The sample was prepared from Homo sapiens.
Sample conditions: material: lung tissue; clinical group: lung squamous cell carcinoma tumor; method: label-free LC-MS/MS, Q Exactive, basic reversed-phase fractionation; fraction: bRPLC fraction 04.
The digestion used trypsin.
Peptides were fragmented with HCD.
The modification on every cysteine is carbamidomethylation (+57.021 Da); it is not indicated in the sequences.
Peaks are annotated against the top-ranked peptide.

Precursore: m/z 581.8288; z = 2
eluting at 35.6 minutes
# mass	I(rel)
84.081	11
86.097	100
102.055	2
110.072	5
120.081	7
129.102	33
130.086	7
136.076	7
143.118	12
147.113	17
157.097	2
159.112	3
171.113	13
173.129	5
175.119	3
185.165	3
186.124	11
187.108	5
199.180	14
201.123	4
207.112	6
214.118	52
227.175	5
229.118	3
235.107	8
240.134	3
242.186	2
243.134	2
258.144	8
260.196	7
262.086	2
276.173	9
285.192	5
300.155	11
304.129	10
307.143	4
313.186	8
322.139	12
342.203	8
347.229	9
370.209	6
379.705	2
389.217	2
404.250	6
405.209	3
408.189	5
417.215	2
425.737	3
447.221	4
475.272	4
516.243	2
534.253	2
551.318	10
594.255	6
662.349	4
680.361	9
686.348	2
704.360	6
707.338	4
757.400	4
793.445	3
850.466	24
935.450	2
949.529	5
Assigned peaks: 147.11 = y1; 404.25 = y3; 551.32 = y4; 680.36 = y5; 793.45 = y6; 850.47 = y7; 425.74 = y7++; 949.53 = y8; 475.27 = y8++; 214.12 = b2; 313.19 = b3; 370.21 = b4; 129.10 = y1-H2O; 130.09 = y1-NH3; 258.14 = y2-H2O; 662.35 = y5-H2O; 186.12 = a2; 285.19 = a3; 143.12 = int GI-CO; 157.10 = int VG; 171.11 = int GI; 243.13 = int IE; 300.16 = int GIE; 447.22 = int GIEF; 534.25 = int EFKE; 84.08 = imm. K-NH3; 86.10 = imm. L/I; 102.06 = imm. E; 120.08 = imm. F
Peptide matches:
* [Carbamyl]-GLVGIEFKEK (99%)
Mods: carbamylation on the N-terminus; Formula: C53H87N13O16; Calculated monoisotopic mass: 1161.6394 Da; Share of listed intensity explained: 69%; Bonds covered: 7 of 9; Source protein: Desmoplakin (DSP, P15924); Position in protein: 2319-2328; Organism: Homo sapiens; Measured neutral mass: 1161.643 Da; Residues the ladder does not order: G1-L2, K8-E9